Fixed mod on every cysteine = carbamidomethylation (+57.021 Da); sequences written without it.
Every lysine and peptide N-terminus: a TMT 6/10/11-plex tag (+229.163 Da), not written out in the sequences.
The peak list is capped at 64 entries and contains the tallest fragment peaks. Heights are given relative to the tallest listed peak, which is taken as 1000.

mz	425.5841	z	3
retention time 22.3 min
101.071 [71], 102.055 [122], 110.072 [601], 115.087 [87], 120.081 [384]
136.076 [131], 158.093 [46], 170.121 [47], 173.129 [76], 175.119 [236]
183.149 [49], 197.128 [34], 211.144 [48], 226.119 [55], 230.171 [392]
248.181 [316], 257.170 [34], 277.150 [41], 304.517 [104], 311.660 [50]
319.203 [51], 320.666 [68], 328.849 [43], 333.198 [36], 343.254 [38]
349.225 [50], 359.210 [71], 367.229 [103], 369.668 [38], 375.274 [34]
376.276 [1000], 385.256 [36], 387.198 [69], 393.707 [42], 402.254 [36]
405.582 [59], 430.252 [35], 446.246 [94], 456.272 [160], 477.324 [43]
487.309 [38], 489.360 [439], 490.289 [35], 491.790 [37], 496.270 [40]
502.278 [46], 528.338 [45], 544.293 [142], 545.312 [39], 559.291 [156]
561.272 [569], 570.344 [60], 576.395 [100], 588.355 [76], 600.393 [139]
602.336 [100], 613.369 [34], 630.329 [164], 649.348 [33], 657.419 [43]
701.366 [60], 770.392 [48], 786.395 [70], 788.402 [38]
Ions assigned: 376.276 y_1, 489.360 y_2, 446.246 b_2, 561.272 b_3, 600.393 y_3-NH3, 349.225 y_4-NH3++, 101.071 Imm-Q, 230.171 tag ion
Match: TDDPQLK [leaning] / TDDPQIK [doubtful]
The I/L forms fit the peaks equally well.
Measured neutral mass: 1273.730 Da

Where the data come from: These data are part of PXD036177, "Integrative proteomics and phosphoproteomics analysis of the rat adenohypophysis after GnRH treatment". The biological material was derived from Rattus norvegicus. Sample conditions: material: adenohypophysis; multiplexed conditions: negative control and GnRH (gonadorelin) treated. The sample was digested using trypsin. Instrument: Q Exactive HF; fragmentation: HCD.